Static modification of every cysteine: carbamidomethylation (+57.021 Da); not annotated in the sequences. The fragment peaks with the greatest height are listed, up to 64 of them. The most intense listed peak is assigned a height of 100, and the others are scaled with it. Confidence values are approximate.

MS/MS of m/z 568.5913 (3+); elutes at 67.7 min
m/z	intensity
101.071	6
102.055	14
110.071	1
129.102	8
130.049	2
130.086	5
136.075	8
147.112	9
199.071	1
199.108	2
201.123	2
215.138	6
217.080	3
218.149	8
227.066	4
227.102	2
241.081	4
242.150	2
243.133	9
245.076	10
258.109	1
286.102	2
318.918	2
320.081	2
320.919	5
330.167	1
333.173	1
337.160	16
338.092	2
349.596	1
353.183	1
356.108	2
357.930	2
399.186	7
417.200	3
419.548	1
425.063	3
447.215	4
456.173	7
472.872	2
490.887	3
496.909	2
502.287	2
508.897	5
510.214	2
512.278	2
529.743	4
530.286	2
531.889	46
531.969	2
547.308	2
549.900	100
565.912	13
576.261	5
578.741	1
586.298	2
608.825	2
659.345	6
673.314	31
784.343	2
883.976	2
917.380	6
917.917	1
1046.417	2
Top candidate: IESSLQEDEPENDAK (secure, 99%)
PTMs: none
Elemental formula: C69H110N18O32
Calculated mass: 1702.7534 Da
Error: -0.8 ppm
Matched intensity: 38%
Cleavages seen: 12 of 14
Protein: Complex I assembly factor TIMMDC1, mitochondrial (TIMMDC1, Q9NPL8)
Residues the ladder does not order: I1-E2, D8-E9
Annotated peaks: 147.11 -> y1; 218.15 -> y2; 333.17 -> y3; 447.22 -> y4; 576.26 -> y5; 673.31 -> y6; 337.16 -> y6²⁺; 917.38 -> y8; 1046.42 -> y9; 243.13 -> b2; 330.17 -> b3; 417.20 -> b4; 530.29 -> b5; 129.10 -> y1-H2O; 130.09 -> y1-NH3; 201.12 -> y2-NH3; 784.34 -> y7-H2O; 578.74 -> y10-H2O²⁺; 399.19 -> b4-H2O; 512.28 -> b5-H2O; 215.14 -> a2; 502.29 -> a5; 456.17 -> PEND internal; 101.07 -> immonium Q; 102.06 -> immonium E

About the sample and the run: The specimen is from Homo sapiens. The protein sample was treated with trypsin for digestion. Fragmentation was done with HCD.